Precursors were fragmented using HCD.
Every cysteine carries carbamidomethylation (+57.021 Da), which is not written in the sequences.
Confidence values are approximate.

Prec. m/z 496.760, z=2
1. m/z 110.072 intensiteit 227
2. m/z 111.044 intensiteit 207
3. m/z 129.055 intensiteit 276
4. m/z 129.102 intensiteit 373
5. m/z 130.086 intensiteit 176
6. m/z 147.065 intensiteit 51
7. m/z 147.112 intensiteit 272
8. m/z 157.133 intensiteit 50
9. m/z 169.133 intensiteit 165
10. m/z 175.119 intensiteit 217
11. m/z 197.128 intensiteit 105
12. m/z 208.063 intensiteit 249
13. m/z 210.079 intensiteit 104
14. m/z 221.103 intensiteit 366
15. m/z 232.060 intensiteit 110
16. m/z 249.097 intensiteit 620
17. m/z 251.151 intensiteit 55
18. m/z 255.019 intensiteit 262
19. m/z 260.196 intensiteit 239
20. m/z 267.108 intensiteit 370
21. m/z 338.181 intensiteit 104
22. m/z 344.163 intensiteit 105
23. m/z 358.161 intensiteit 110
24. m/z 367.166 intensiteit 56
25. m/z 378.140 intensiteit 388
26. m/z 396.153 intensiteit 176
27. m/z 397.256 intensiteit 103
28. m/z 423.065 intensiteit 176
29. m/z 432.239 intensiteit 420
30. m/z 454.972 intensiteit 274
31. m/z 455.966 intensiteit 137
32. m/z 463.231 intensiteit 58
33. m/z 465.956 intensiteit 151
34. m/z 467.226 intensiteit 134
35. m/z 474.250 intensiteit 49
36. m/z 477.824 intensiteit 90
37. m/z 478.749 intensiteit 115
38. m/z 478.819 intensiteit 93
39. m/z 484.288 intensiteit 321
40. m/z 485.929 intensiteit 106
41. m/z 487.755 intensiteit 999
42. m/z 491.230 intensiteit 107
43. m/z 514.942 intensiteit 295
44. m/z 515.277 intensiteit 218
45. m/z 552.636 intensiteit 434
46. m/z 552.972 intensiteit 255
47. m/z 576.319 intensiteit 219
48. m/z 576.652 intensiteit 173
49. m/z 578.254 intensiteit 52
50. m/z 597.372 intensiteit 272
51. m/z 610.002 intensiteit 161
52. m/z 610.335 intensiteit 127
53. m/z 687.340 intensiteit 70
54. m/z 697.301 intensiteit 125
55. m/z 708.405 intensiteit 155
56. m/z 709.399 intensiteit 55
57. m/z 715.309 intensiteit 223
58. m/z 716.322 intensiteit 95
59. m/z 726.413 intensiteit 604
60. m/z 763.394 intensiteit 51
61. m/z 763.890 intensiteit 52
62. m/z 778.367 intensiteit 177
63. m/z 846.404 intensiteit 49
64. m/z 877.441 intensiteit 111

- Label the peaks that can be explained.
  y1 +K (147.112); y2 +L (260.196); y3 +H (397.256); y4 +S (484.288); y5 +I (597.372); y6 +E (726.413); y7²⁺ +H (432.239); b2 +EH (267.108); b3 +E (396.153); b6²⁺ +ISH (367.166); b7 +L (846.404); y1-H2O (129.102); y1-NH3 (130.086); y6-H2O (708.405); b2-H2O (249.097); b3-H2O (378.140); b5-H2O (578.254); b6-H2O (715.309); b6-H2O²⁺ (358.161); precursor-H2O²⁺ (487.755); internal HL (251.151); internal ISH (338.181); internal HEIS (467.226); immonium H (110.072)

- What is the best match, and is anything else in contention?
  EHEISHLK [0.99]

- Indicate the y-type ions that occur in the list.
  y1, y2, y3, y4, y5, y6 and y7.

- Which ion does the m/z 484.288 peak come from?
  m/z 484.288 is assigned as y4, that is, the last 4 residues (SHLK), charge 1+.